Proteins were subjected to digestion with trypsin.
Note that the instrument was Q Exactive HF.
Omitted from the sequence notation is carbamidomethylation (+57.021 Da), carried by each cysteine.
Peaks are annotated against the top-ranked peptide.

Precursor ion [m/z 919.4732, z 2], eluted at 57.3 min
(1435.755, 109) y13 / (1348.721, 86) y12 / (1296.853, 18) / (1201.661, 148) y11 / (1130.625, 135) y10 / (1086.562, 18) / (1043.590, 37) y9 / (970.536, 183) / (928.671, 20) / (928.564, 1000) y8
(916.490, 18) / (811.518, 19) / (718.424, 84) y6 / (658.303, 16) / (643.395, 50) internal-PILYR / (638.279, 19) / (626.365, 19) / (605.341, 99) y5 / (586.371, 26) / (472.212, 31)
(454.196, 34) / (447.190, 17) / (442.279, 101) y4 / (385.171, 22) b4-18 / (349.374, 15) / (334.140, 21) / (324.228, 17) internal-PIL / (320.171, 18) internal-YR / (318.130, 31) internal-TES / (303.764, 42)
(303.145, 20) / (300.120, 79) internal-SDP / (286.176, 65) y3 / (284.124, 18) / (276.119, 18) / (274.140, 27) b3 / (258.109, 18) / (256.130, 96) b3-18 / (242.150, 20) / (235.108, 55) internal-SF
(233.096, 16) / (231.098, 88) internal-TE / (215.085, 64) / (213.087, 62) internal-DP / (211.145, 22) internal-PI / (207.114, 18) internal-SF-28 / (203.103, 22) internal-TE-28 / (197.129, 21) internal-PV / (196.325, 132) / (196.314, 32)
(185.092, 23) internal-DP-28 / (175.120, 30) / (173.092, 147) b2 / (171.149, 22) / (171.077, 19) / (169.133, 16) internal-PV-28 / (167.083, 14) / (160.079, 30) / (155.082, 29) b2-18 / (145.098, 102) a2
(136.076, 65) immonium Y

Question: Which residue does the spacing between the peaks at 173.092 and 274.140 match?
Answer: Here the gap is 101.048, a match for threonine (T) with its residue mass of 101.048.

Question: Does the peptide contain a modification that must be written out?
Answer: No, none to report.

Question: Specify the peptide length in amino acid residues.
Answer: Number of residues: 17.

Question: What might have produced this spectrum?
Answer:
#1 TATESFASDPILYRPVA [firm, 99%]